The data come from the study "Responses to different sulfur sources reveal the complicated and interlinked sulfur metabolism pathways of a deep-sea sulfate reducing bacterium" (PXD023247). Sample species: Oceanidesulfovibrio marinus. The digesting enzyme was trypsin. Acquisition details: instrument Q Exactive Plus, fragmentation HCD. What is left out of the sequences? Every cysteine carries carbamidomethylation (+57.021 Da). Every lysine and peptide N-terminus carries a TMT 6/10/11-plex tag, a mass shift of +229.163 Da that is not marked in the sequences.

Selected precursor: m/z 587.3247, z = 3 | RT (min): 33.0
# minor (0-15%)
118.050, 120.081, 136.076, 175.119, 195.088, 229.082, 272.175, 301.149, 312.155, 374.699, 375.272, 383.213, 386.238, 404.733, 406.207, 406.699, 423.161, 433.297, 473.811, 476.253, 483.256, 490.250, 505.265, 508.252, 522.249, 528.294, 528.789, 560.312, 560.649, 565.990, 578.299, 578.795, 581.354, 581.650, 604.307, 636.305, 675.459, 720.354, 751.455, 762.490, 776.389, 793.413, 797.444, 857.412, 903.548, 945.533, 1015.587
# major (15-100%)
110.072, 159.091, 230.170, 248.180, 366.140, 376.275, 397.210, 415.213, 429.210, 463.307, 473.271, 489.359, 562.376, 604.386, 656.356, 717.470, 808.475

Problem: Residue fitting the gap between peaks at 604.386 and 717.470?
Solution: Measured gap 113.084 versus residue mass 113.084: a match to leucine or isoleucine (L/I).

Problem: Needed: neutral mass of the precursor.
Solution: Computed: 1758.952 Da. Method: (m/z − 1.00728) × 3.

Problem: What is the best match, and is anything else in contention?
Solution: GAM[+15.9949]TNHWIDIK
Chance of being right: 99%

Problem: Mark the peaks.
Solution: 376.275 -> y_1 +K, 489.359 -> y_2 +I, 604.386 -> y_3 +D, 717.470 -> y_4 +I, 903.548 -> y_5 +W, 505.265 -> b_3 +GAM[+15.9949], 720.354 -> b_5 +TN, 857.412 -> b_6 +H, 429.210 -> b_6 2+, 522.249 -> b_7 2+ +W, 578.795 -> b_8 2+ +I, 636.305 -> b_9 2+ +D, 656.356 -> b_5-CH4SO, 793.413 -> b_6-CH4SO, 565.990 -> p-CH4SO 3+, 581.650 -> p-NH3 3+, 110.072 -> imm H, 159.091 -> imm W, 230.170 -> cleaved tag

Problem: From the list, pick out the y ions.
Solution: y1, y2, y3, y4 and y5.

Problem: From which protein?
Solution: Formate dehydrogenase-N subunit alpha (fdnG, A0ABX6NFB8), residues 204 to 214.

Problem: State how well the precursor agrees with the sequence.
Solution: The computed m/z is 587.3237; the error is therefore +1.7 ppm.

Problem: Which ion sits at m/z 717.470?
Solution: The peak at m/z 717.470 belongs to y_4, i.e. the last 4 residues (IDIK), charge 1+.